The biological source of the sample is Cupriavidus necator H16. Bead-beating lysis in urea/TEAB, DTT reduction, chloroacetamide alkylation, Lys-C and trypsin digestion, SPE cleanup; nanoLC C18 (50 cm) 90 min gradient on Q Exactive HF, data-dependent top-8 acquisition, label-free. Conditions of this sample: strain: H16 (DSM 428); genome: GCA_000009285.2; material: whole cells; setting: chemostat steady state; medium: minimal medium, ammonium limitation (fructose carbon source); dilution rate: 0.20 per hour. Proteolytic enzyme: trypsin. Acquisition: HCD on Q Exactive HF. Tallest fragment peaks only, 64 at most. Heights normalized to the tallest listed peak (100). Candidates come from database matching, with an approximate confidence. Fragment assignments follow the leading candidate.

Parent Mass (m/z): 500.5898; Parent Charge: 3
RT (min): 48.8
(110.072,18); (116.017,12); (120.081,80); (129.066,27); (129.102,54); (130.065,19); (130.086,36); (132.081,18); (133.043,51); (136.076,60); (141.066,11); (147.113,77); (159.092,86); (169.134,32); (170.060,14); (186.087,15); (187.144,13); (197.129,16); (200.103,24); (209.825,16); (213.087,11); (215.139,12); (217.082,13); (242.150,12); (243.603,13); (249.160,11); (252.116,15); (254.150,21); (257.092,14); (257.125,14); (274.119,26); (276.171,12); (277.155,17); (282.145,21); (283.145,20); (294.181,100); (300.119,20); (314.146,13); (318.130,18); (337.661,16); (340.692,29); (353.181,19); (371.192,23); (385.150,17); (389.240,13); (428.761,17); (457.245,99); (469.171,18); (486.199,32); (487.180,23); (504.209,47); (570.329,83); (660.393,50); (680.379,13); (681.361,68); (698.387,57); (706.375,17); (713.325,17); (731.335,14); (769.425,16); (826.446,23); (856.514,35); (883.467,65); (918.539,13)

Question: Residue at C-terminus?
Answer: It is lysine (K).

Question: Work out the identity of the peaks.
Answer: 147.113 [y1+ +K], 294.181 [y2+ +F], 457.245 [y3+ +Y], 570.329 [y4+ +I], 698.387 [y5+ +Q], 769.425 [y6+ +A], 826.446 [y7+ +G], 883.467 [y8+ +G], 274.119 [b2+ +WS], 504.209 [b4+ +ET], 731.335 [b7+ +LGG], 129.102 [y1-H2O+], 130.086 [y1-NH3+], 276.171 [y2-H2O+], 277.155 [y2-NH3+], 681.361 [y5-NH3+], 385.150 [b3-H2O+], 486.199 [b4-H2O+], 713.325 [b7-H2O+], 129.066 [GA internal], 186.087 [GGA internal], 187.144 [TL-CO internal], 197.129 [TL-H2O internal], 200.103 [AQ internal], 215.139 [TL internal], 217.082 [SE internal], 242.150 [QI internal], 257.125 [GAQ internal], 300.119 [SET-H2O internal], 314.146 [GGAQ internal], 318.130 [SET internal], 120.081 [immonium F], 136.076 [immonium Y], 159.092 [immonium W]

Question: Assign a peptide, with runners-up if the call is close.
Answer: WSETLGGAQIYFK
Match confidence: 99%
Competing matches: n/a
Apparently also in the isolation window: EAVAIC[Carbamidomethyl]PVGTILEK [z=3] - 371.192 [b4+], 389.240 [y3+], 660.393 [y6+], 856.514 [y8+]